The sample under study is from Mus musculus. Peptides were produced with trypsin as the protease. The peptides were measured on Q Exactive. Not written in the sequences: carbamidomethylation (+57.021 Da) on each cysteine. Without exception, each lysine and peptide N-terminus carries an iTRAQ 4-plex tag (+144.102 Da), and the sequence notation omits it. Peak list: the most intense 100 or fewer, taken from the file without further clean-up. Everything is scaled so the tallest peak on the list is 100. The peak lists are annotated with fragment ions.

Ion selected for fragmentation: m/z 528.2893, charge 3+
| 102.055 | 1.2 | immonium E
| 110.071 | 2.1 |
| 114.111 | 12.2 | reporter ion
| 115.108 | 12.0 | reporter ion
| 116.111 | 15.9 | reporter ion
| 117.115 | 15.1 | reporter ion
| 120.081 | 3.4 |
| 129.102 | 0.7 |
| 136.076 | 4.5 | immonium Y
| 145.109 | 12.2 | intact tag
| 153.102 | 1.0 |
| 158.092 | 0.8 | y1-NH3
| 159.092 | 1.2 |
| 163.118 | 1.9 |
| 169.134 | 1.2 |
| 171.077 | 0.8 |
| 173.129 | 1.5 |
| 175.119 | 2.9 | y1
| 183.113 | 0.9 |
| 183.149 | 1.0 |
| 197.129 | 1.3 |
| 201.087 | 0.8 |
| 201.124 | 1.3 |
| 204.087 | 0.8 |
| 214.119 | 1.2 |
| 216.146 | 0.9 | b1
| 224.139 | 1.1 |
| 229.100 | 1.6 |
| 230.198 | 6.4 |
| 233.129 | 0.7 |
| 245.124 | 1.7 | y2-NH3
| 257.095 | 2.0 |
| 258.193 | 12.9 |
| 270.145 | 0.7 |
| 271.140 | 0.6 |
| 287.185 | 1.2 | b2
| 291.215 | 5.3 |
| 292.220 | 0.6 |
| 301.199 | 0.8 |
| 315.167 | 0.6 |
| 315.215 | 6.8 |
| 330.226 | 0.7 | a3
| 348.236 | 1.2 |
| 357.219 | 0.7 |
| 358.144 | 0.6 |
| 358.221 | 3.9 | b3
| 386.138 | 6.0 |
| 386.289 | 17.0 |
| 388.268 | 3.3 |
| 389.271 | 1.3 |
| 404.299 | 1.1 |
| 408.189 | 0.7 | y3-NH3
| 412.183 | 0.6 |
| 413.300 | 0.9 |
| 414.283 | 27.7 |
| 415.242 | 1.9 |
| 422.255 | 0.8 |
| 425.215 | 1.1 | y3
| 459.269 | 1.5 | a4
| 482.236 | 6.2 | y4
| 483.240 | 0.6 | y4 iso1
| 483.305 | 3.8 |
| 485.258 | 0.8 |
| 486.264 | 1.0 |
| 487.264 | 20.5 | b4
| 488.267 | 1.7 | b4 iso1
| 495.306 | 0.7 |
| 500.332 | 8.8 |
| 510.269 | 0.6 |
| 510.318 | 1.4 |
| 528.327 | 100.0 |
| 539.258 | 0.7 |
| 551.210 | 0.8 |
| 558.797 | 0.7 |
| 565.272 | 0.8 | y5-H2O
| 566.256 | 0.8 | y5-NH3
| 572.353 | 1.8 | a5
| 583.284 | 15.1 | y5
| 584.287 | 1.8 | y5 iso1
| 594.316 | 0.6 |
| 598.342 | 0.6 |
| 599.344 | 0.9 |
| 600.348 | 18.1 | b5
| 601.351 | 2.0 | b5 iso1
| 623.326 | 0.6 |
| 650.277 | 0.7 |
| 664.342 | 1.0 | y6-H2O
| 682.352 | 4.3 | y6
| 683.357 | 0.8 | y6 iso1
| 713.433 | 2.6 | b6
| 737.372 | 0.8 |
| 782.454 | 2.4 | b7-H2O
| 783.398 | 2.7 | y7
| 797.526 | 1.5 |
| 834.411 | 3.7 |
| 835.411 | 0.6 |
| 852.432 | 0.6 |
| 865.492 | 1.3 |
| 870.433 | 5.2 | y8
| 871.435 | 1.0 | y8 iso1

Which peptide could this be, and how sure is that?
AAAELLSTVTGYSR
Confidence in the match: 0.99